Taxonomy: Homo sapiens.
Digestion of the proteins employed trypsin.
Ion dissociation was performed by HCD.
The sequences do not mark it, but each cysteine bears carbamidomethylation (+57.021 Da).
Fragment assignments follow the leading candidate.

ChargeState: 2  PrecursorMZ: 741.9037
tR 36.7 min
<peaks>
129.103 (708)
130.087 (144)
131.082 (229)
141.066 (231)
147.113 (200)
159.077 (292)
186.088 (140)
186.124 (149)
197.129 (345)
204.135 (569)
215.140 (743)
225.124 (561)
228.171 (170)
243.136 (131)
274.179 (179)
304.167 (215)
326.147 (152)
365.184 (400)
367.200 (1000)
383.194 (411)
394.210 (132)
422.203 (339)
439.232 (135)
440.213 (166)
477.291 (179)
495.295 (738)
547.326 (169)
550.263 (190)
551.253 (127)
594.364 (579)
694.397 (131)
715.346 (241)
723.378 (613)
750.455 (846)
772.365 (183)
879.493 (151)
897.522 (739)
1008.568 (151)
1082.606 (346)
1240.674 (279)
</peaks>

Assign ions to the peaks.
147.113 (y1+ +K); 204.135 (y2+ +G); 367.200 (y3+ +Y); 495.295 (y4+ +K); 594.364 (y5+ +V); 750.455 (y7+ +GV); 897.522 (y8+ +F); 1082.606 (y10+ +GQ); 1240.674 (y12+ +GT); 243.136 (b2+ +EL); 129.103 (y1-H2O+); 130.087 (y1-NH3+); 186.124 (y2-H2O+); 225.124 (b2-H2O+); 383.194 (b4-H2O+); 440.213 (b5-H2O+); 715.346 (b7-H2O+); 772.365 (b8-H2O+); 215.140 (a2+); 131.082 (internal GT-CO); 141.066 (internal GT-H2O); 159.077 (internal GT); 186.088 (internal GQ); 228.171 (internal VK); 304.167 (internal FGV)

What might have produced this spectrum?
ELGTGQFGVVKYGK
Conf.: confident, 99%